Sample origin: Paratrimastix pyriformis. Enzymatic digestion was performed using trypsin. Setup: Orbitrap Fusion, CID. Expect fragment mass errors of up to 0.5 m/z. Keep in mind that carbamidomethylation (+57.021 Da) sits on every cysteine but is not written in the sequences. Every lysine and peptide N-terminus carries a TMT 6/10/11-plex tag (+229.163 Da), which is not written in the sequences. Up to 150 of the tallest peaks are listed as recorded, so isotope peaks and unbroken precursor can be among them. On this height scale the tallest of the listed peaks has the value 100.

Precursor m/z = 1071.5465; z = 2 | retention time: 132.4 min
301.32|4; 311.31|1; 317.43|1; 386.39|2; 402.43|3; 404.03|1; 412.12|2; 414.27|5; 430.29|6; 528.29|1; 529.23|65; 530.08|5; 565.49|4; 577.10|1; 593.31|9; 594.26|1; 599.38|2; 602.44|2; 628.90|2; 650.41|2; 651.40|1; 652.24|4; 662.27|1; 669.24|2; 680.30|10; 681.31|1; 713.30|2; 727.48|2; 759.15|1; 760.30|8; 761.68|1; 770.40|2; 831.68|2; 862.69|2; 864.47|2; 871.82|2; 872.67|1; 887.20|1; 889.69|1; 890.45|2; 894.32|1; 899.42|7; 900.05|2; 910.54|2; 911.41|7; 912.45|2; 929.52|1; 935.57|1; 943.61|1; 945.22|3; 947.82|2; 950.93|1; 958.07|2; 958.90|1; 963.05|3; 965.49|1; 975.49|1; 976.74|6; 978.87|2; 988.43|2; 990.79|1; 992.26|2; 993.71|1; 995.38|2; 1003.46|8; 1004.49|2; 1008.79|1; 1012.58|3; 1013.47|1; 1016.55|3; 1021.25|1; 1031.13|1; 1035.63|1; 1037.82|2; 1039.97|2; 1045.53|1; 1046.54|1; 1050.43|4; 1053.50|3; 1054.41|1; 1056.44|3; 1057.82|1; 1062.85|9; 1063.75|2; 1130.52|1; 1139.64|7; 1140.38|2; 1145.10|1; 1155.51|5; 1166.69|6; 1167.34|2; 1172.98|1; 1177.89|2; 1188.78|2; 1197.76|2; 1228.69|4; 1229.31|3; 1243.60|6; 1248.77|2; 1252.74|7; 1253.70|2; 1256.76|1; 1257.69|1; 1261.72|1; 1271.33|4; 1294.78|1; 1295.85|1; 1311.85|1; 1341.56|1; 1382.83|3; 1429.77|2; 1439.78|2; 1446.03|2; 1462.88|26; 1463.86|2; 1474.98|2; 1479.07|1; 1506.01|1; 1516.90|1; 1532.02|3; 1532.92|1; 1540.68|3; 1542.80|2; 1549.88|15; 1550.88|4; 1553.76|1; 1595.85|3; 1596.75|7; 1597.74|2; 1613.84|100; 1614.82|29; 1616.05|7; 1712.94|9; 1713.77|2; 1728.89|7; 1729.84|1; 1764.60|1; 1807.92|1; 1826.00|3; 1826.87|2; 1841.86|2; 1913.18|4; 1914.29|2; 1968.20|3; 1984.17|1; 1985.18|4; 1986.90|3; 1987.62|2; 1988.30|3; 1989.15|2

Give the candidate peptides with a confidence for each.
1. AIDPSGELNANYFQAFR (99%)

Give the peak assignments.
y8 (1016.55) | y10 (1243.60) | y14 (1613.84) | y15 (1728.89) | b1 (301.32) | b2 (414.27) | b3 (529.23) | b5 (713.30) | b7 (899.42) | b8 (1012.58) | b10 (1197.76) | y14-18 (1595.85) | y14-17 (1596.75) | precursor-18(2+) (1062.85) | b3 13C (530.08) | b8 13C (1013.47) | y14-17 13C (1597.74) | y14 13C (1614.82) | y15 13C (1729.84)

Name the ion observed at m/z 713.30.
m/z 713.30 is identified as b5, representing the first 5 residues (AIDPS), charge 1+.

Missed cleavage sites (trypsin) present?
Zero.